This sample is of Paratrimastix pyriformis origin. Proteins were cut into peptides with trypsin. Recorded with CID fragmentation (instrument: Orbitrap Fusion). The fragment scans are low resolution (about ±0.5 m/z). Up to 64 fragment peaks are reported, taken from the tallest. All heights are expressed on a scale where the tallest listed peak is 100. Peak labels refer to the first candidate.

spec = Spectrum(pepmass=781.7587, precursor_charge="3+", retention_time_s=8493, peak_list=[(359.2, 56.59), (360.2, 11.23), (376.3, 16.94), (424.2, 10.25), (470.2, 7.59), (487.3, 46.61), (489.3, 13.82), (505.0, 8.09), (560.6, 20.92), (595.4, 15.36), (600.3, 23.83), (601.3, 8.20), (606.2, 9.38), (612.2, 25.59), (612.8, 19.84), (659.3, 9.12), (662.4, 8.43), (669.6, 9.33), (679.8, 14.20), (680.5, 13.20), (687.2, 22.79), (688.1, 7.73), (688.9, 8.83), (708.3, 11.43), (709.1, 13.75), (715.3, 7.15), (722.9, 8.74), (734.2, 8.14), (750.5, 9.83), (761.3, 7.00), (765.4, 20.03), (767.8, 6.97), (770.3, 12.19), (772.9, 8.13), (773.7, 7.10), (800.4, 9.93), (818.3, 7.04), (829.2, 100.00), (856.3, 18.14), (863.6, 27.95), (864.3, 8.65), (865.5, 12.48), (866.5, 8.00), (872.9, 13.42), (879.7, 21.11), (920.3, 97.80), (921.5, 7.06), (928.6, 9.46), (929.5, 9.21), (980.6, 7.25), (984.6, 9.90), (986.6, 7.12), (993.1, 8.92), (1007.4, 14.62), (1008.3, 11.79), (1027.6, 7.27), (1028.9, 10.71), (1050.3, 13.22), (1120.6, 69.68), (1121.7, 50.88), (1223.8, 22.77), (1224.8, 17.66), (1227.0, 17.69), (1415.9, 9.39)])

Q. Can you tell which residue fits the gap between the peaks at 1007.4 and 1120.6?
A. Gap: 113.2 | Match: leucine or isoleucine (L/I) | Residue mass: 113.1

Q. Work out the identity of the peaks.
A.
y3: 359.2
y3 iso1: 360.2
y4-NH3: 470.2
y4: 487.3
b3: 595.4
y5: 600.3
y5 iso1: 601.3
y11++: 612.2
b11++: 708.3
y7: 800.4
b13++: 829.2
b14-H2O++: 863.6
b14++: 872.9
b15-H2O++: 920.3
y8: 928.6
b16++: 993.1
b7: 1007.4
b7 iso1: 1008.3
y9: 1027.6
b8: 1120.6
b8 iso1: 1121.7
y11: 1223.8
y11 iso1: 1224.8
b11: 1415.9

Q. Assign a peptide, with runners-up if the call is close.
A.
1) [TMT6plex]-AMYPEADIPVVQLSLQPSR, probability 99%

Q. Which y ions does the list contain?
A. y3, y4, y5, y7, y8, y9 and y11.

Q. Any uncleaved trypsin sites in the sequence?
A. None were missed.

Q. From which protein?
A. Extradiol ring-cleavage dioxygenase (PAPYR_4557, A0ABQ8UPP6), residues 124 to 142.

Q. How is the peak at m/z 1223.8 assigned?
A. Peak at m/z 1223.8, assigned y11: the last 11 residues (PVVQLSLQPSR), charge 1+.